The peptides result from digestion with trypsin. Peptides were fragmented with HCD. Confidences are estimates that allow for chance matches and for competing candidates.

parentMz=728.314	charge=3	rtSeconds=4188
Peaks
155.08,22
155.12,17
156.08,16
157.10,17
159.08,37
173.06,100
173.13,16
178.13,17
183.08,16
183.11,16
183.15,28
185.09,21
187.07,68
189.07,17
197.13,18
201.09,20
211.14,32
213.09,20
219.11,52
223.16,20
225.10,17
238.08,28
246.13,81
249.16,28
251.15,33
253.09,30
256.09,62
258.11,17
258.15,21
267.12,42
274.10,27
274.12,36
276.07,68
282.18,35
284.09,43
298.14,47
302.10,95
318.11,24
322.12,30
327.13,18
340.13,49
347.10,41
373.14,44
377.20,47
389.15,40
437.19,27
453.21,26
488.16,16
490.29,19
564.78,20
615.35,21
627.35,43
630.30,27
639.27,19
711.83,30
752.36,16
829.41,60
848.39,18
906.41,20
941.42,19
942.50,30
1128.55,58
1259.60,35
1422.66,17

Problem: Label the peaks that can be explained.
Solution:
377.20	y3+ +TEK
490.29	y4+ +L
627.35	y5+ +H
829.41	y7+ +SD
942.50	y8+ +I
1128.55	y10+ +GE
564.78	y10++
1259.60	y11+ +M
630.30	y11++
1422.66	y12+ +Y
711.83	y12++
848.39	y14++ +C[Carbamidomethyl]L
941.42	y16++ +AD
173.06	b2+ +N[Deamidated]G
302.10	b3+ +E
373.14	b4+ +A
488.16	b5+ +D
258.15	y2-H2O+
284.09	b3-H2O+
274.10	a3+
258.11	int GEA
318.11	int MGE
322.12	int SDH-H2O
340.13	int SDH
347.10	int ADC[Carbamidomethyl]
389.15	int DC[Carbamidomethyl]L
437.19	int C[Carbamidomethyl]LY
453.21	int ISDH

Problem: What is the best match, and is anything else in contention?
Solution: N[Deamidated]GEADC[Carbamidomethyl]LYMGEISDHLTEK
Probability: 95%
Other candidates: none

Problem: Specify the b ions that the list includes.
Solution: b2, b3, b4 and b5.

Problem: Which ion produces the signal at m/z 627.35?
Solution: m/z 627.35 is y5+: the last 5 residues (HLTEK), charge 1+.

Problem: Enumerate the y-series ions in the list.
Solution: y3, y4, y5, y7, y8, y10, y11, y12, y14 and y16.